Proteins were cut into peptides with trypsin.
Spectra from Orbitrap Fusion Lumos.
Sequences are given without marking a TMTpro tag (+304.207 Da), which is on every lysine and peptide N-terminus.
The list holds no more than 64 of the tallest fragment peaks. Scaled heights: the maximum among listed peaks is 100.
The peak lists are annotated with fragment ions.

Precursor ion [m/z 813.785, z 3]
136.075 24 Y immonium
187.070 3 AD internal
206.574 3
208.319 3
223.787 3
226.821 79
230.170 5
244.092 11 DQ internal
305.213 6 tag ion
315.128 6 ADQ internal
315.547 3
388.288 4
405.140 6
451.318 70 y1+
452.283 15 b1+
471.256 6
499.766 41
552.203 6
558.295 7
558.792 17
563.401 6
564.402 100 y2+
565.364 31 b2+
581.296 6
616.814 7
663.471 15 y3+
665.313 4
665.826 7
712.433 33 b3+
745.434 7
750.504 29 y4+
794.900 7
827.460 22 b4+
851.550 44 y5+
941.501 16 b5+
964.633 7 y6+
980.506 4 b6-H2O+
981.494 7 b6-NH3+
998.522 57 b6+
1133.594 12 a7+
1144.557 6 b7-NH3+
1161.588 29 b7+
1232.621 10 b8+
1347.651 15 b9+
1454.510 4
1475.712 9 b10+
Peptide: FLFN[+0.9840]NGYADQITSVLK 0.95
Modifications: deamidation on N4; Formula: C101[13C]14H177N21[15N]4O32; Calculated mass: 2438.3343 Da; Bonds covered: 15 of 15; Precursor neutral mass: 2438.333 Da; Order not fixed by the main ion series: none